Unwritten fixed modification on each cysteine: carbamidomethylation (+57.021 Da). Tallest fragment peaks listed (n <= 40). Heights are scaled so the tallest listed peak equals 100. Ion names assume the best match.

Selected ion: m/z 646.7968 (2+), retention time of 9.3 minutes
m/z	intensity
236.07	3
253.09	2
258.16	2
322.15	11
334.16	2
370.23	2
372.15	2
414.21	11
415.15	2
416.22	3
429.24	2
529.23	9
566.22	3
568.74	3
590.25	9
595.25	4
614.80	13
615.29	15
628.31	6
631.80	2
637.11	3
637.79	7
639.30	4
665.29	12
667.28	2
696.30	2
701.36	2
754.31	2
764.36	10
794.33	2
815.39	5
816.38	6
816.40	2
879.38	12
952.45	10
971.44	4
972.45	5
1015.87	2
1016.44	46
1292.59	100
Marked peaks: 322.15 = y2 +M[+15.9949]R; 566.22 = y4 +ED; 665.29 = y5 +V; 764.36 = y6 +V; 879.38 = y7 +D; 1016.44 = y8 +H; 590.25 = y9^2 +Y; 414.21 = b3 +LYH; 529.23 = b4 +D; 628.31 = b5 +V; 971.44 = b8 +VED; 258.16 = y2-64; 815.39 = y7-64; 952.45 = y8-64; 614.80 = parent-64^2; 637.79 = parent-18^2; 1292.59 = parent; 253.09 = int HD; 972.45 = b8 iso1
Leading candidate: LYHDVVEDM[+15.9949]R 0.99
Modifications: oxidation on M9 | Calculated mass: 1291.5867 Da | Protein's organism: Akkermansia muciniphila | Observed mass: 1291.579 Da

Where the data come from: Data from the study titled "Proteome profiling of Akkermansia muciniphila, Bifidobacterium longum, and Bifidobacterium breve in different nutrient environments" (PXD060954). Biological source: Akkermansia muciniphila ATCC BAA-835. Digestion protease: trypsin. The mass spectrometer was timsTOF Pro.